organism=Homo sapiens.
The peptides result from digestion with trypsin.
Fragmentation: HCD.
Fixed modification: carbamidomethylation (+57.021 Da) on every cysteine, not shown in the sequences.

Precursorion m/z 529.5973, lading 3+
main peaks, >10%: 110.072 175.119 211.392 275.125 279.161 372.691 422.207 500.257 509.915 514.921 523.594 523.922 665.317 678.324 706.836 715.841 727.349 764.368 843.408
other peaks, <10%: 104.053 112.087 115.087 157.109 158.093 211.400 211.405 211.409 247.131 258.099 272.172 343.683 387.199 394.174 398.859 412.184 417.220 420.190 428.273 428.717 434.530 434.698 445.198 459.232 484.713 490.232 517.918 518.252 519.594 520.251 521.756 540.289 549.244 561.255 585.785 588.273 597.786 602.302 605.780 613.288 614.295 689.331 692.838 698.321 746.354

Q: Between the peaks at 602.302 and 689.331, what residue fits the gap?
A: Here the gap is 87.029, a match for serine (S) with its residue mass of 87.032.

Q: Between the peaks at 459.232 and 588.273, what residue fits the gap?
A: The two peaks differ by 129.041; this matches glutamate (E), residue mass 129.043.

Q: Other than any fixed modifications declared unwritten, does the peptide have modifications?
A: The answer is no.

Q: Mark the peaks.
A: 112.087: imm R-NH3, 157.109: y1-H2O, 158.093: y1-NH3, 175.119: y1, 372.691: b6++, 417.220: y4, 422.207: y9++, 459.232: b4, 500.257: y10++, 521.756: b10++, 523.594: precursor-H2O+++, 523.922: precursor-NH3+++, 585.785: b11++, 588.273: b5, 602.302: y6, 605.780: b12-NH3++, 613.288: y12-NH3++, 614.295: b12++, 665.317: y13++, 678.324: b13++, 689.331: y7, 698.321: b14-NH3++, 706.836: b14++, 715.841: y14++, 727.349: b6-NH3, 746.354: y8, 843.408: y9

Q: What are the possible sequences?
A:
  RTSNERPGSGQGQGR | very strong

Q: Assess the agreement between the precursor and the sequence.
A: Since the calculated m/z is 529.5963, the error works out to +2.0 ppm.

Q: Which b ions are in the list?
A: b4, b5, b6, b10, b11, b12, b13 and b14.